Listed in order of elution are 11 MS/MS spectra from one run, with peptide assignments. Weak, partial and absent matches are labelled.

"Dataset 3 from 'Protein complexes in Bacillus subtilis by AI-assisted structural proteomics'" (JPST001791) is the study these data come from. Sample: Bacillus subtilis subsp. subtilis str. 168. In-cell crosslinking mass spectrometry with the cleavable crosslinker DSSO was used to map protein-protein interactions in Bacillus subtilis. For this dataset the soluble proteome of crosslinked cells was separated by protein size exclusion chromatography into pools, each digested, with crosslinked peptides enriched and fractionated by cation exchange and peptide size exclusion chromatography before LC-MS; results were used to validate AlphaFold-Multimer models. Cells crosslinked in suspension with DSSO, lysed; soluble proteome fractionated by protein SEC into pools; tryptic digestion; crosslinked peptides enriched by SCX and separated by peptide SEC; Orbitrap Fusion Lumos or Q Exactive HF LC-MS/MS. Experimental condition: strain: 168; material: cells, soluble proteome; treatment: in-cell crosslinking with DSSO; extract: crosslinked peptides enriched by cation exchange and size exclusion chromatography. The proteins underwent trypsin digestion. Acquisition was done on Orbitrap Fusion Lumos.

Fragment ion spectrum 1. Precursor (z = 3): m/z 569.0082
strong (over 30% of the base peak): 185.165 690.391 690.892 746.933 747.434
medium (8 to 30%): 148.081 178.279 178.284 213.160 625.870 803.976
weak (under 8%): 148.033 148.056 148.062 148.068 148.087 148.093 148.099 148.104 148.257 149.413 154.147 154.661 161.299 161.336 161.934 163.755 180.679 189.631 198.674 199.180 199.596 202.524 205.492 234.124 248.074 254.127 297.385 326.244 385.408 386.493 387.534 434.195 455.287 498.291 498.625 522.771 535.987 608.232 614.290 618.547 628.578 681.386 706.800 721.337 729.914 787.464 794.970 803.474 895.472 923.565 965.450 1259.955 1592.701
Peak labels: nothing assigned
Leading candidate: none found
Observed mass: 1704.003 Da

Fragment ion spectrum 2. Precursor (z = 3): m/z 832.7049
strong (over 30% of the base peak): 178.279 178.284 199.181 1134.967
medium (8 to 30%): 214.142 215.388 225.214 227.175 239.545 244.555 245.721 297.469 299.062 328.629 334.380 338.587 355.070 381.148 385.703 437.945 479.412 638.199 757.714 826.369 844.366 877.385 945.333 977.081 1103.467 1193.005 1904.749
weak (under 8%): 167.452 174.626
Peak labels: nothing assigned
Leading candidate: no confident match
Observed mass: 2495.093 Da

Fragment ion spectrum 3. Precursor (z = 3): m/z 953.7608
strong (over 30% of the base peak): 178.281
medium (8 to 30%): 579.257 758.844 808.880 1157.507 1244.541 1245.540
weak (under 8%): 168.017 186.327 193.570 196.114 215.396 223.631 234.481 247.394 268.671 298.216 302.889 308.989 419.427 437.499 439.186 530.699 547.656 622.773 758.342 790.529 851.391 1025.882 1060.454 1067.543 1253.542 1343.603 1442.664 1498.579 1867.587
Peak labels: nothing assigned
Leading candidate: none found
Observed mass: 2858.261 Da

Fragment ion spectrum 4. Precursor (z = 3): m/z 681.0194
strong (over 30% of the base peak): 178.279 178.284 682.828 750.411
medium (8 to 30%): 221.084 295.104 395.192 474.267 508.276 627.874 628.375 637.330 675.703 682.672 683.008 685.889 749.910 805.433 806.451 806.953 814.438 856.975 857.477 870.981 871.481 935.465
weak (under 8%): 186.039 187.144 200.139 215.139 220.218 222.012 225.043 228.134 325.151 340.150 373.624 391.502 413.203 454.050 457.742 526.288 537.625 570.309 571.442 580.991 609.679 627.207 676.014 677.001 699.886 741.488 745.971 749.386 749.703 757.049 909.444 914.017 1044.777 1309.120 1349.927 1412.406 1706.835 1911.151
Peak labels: nothing assigned
Leading candidate: unknown
Observed mass: 2040.036 Da

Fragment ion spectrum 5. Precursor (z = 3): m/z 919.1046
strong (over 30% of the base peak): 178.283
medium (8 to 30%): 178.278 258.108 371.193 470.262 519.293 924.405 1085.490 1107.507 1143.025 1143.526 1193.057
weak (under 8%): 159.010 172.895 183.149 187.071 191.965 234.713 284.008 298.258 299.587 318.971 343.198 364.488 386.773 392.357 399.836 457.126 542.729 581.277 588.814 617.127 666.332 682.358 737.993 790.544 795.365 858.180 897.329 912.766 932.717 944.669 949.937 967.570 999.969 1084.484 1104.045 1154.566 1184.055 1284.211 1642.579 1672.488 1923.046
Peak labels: nothing assigned
Leading candidate: no reliable match
Observed mass: 2754.292 Da
Seems to contain ions of: GEAIVATDVGQHQM[Oxidation]WSAQFYPFQK, charge 3, m/z 918.77; its peaks: 187.07: b2 | 258.11: b3 | 371.19: b4 | 470.26: b5 | 519.29: y4 | 682.36: y5

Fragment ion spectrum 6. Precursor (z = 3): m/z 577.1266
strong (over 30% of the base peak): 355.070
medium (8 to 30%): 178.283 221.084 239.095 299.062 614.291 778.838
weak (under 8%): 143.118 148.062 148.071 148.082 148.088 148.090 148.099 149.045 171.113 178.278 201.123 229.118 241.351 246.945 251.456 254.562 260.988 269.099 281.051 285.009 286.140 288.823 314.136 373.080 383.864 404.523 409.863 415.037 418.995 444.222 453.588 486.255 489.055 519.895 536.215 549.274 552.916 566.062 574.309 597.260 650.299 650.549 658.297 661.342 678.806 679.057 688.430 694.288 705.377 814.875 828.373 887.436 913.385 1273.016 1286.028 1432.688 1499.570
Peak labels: nothing assigned
Leading candidate: not identified
Observed mass: 1728.358 Da

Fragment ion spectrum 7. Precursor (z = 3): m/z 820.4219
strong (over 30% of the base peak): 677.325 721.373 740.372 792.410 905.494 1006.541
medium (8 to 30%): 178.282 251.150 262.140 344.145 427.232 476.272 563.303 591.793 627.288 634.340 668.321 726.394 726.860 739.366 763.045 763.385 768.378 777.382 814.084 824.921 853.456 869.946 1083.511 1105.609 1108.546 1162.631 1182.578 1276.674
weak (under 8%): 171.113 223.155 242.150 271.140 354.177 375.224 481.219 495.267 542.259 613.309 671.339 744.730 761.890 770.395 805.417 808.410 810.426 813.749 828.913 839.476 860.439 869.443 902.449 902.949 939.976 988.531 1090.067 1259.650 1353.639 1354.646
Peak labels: nothing assigned
Leading candidate: no confident match
Observed mass: 2458.244 Da

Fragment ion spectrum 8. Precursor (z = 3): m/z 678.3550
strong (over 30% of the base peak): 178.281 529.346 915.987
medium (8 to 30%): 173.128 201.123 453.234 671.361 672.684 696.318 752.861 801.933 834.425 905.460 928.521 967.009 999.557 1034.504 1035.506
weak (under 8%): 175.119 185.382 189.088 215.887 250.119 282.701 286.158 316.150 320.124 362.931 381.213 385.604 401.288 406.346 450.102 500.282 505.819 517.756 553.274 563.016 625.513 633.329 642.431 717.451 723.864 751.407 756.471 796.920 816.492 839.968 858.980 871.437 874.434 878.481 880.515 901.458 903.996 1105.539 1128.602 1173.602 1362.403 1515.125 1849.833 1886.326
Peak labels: nothing assigned
Leading candidate: no peptide assigned
Observed mass: 2032.043 Da

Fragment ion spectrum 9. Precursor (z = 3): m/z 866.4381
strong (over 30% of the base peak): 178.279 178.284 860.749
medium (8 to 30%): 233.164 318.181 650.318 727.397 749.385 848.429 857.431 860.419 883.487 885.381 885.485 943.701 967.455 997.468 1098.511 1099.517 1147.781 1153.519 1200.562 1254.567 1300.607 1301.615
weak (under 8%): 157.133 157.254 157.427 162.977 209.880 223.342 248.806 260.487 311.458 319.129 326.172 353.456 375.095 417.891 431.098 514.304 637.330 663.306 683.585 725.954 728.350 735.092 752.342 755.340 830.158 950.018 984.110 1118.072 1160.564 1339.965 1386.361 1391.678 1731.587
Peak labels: nothing assigned
Leading candidate: no confident match
Observed mass: 2596.292 Da

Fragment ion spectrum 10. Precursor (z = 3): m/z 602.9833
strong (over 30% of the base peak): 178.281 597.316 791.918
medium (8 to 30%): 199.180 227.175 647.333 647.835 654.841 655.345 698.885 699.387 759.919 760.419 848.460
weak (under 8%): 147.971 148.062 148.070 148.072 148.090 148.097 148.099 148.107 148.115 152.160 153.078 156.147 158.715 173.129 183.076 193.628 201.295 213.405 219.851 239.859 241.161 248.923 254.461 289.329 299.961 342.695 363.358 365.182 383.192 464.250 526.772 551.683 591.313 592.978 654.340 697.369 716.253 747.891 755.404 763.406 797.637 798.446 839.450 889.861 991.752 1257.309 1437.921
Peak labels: nothing assigned
Leading candidate: unassigned
Observed mass: 1805.928 Da

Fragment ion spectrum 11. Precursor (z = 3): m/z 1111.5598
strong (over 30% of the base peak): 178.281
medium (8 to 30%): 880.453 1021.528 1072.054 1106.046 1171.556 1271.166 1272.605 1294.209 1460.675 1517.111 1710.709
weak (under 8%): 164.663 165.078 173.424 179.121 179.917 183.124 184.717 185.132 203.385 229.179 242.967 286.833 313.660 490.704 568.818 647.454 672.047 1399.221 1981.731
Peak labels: nothing assigned
Leading candidate: unidentified
Observed mass: 3331.658 Da